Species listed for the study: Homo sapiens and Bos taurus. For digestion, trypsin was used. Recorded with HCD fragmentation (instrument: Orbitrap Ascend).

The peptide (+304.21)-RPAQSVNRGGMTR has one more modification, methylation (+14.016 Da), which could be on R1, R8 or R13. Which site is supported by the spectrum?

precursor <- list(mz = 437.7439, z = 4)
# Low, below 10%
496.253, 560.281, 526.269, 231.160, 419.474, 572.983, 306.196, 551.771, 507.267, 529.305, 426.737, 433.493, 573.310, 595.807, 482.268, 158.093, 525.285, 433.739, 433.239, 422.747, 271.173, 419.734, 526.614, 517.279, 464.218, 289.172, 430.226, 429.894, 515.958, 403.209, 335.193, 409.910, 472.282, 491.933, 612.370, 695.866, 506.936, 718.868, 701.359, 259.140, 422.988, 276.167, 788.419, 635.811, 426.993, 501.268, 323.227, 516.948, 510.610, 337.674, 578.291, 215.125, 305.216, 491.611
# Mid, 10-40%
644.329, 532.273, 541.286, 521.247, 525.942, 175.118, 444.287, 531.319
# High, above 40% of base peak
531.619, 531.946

The residue carrying it is R8: (+304.21)-RPAQSVNR(+14.02)GGMTR. Looking at y1 at 175.118, y5 at 521.247 and b12³⁺ at 525.285, the match is with R8, not with R13. For y9²⁺ at 496.253, y10²⁺ at 560.281 and y12²⁺ at 644.329, R8 gives a match and placement on R1 gives none.

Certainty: 90%
Labelled peaks:
y12²⁺: 644.33
y5: 521.25
y1: 175.12
y9²⁺: 496.25
y10²⁺: 560.28
b1²⁺: 231.16
b3-H2O²⁺: 306.20
y10-NH3²⁺: 551.77
b7²⁺: 529.31
p-NH3⁴⁺: 433.49
y11²⁺: 595.81
y1-NH3: 158.09
b12³⁺: 525.29
p-H2O⁴⁺: 433.24
b5²⁺: 422.75
b2-NH3²⁺: 271.17
y4: 464.22
y12³⁺+i: 430.23
y12³⁺: 429.89
y7²⁺: 403.21
b8³⁺: 409.91
b6²⁺: 472.28
b3-NH3: 612.37
y2-NH3: 259.14
y2: 276.17
y12-NH3²⁺: 635.81
y6-NH3²⁺: 337.67
whole tag: 305.22
b11³⁺: 491.61